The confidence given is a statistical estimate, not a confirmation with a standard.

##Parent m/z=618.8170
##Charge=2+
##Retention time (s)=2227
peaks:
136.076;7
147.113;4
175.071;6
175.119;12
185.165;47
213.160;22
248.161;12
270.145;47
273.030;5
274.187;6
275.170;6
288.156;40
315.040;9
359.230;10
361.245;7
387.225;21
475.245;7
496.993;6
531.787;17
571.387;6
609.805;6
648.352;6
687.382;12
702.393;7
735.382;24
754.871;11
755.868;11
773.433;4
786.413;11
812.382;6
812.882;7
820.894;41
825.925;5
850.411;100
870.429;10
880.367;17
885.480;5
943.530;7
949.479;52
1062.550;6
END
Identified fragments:
175.071 b2
175.119 y1
185.165 int. LV-CO
213.160 int. LV
270.145 b3-H2O
274.187 y2
288.156 b3
359.230 a4
387.225 b4
475.245 y8++
531.787 y9++
609.805 prec-H2O++
648.352 y5
735.382 y6
786.413 y7-CH4SO
850.411 y7
885.480 y8-CH4SO
949.479 y8
Proposed peptide: SSLVDSNM(ox)LVR
Assignment confidence: almost certain
Close rivals: none found
Chemical formula: C50H89N15O19S
Matched intensity: 68%
Bond coverage: 7 of 10
Protein: Short transient receptor potential channel 4-associated protein (TRPC4AP, Q8TEL6)
Measured neutral mass: 1235.619 Da
Stretches of unproven order: N7-L9

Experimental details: The sample was prepared from Homo sapiens. The method of fragmentation was HCD.